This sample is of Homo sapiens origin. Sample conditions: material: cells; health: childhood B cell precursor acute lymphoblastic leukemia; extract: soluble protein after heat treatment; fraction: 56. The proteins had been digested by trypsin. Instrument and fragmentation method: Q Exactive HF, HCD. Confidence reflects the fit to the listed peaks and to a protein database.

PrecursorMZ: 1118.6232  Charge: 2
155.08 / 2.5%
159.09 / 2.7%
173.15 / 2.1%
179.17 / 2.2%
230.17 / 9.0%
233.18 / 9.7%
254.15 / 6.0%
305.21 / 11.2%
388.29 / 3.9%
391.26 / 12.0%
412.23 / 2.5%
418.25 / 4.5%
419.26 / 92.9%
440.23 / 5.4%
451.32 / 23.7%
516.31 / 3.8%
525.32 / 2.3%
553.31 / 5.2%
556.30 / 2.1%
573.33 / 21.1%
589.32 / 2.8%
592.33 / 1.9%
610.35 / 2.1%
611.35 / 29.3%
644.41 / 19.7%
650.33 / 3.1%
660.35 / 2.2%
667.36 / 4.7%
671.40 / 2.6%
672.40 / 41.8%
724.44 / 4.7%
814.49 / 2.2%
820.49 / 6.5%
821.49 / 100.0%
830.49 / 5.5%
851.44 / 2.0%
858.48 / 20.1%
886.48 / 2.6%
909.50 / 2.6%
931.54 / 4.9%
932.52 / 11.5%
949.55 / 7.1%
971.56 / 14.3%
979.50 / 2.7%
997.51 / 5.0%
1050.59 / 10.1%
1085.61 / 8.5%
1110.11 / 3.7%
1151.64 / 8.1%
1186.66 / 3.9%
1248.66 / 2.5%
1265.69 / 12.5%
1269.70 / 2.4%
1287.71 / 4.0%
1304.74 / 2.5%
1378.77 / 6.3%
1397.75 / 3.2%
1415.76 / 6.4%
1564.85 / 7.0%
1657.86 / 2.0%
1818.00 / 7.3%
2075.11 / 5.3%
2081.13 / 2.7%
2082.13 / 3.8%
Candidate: [TMTpro]-NPGVWLNTTQPLC[Carbamidomethyl]K[TMTpro] [confident, 99%]
Mods: a TMTpro tag on the N-terminus, carbamidomethylation on C13 and a TMTpro tag on K14; Molecular formula: C88[13C]14H164N22[15N]4O27S; Calculated mass: 2235.2331 Da; Intensity explained: 85%; Cleavages seen: 13 of 13; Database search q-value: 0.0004; Species: Homo sapiens; Order not shown by the fragments: none
Identified fragments: 451.32 [y1 +K[TMTpro]], 611.35 [y2 +C[Carbamidomethyl]], 724.44 [y3 +L], 821.49 [y4 +P], 949.55 [y5 +Q], 1050.59 [y6 +T], 1151.64 [y7 +T], 1265.69 [y8 +N], 1378.77 [y9 +L], 1564.85 [y10 +W], 1818.00 [y13 +PGV], 909.50 [y13 2+], 419.26 [b1 +[TMTpro]-N], 516.31 [b2 +P], 573.33 [b3 +G], 672.40 [b4 +V], 858.48 [b5 +W], 971.56 [b6 +L], 1085.61 [b7 +N], 1186.66 [b8 +T], 1287.71 [b9 +T], 1415.76 [b10 +Q], 932.52 [y5-NH3], 1248.66 [y8-NH3], 556.30 [b3-NH3], 1269.70 [b9-H2O], 1397.75 [b10-H2O], 391.26 [a1], 644.41 [a4], 830.49 [a5], 1110.11 [precursor-NH3 2+], 155.08 [int PG], 254.15 [int PGV], 440.23 [int PGVW], 553.31 [int PGVWL], 667.36 [int PGVWLN], 159.09 [immonium W], 305.21 [intact tag]